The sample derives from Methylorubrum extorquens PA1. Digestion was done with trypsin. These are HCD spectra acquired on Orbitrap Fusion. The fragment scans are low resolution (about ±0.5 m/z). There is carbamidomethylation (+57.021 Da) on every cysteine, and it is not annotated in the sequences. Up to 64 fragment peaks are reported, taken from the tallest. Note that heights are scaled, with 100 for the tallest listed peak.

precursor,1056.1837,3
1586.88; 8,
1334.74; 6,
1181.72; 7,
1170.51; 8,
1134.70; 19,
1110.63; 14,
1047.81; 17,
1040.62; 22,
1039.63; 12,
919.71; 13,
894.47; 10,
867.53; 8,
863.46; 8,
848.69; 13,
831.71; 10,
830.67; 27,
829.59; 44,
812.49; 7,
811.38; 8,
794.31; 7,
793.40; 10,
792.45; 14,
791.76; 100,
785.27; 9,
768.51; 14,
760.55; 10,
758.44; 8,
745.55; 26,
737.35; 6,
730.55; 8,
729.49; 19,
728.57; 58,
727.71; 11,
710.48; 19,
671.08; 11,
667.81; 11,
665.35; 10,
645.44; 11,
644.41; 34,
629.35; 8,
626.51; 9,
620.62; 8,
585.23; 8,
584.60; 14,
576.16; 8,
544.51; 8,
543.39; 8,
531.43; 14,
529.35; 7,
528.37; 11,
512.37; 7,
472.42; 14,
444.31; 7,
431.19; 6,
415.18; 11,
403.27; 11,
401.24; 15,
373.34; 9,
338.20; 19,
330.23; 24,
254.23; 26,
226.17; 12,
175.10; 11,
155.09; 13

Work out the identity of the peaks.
{"338.20": "y2 +YR", "768.51": "y6", "867.53": "y7 +V", "1039.63": "y9 +GD", "1110.63": "y10 +A", "1181.72": "y11 +A", "791.76": "y15(2+)", "528.37": "b5", "629.35": "b6 +T", "728.57": "b7 +V", "829.59": "b8 +T", "737.35": "b15(2+)", "710.48": "b7-H2O", "415.18": "b4 or b8(2+)", "729.49": "b7 13C", "830.67": "b8 13C"}

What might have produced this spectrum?
HGGYITVTPGTTATDIPGVFAAGDVTDDVYR
Conf.: 0.99